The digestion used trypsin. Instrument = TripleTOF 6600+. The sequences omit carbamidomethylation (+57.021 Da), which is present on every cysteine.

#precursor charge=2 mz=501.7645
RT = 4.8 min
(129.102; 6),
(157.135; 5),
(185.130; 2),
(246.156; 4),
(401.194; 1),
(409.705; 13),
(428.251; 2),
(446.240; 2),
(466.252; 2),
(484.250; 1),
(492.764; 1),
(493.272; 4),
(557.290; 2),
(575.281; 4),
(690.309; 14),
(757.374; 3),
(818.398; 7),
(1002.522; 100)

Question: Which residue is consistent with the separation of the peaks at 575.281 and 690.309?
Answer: Measured gap 115.028 versus residue mass 115.027: a match to aspartate (D).

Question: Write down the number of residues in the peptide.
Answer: The peptide has 9 residues.

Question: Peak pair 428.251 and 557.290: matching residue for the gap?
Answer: Between the peaks lies a gap of 129.039, matching glutamate (E), for which the residue mass is 129.043.

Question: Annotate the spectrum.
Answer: prec = 1002.522; y6 = 690.309; y7^2 = 409.705; y7 = 818.398; a2 = 157.135; y5 = 575.281; y2 = 246.156; b7 = 757.374; y8^2 = 466.252; b5 = 557.290; y4 = 446.240; b4 = 428.251; b2 = 185.130; y7-NH3^2 = 401.194; prec-H2O^2 = 492.764

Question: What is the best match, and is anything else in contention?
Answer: ALKDEAEAR
Confidence: very high

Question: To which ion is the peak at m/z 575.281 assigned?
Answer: m/z 575.281 corresponds to y5, i.e. the last 5 residues (EAEAR), charge 1+.

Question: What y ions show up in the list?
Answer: y2, y4, y5, y6, y7 and y8.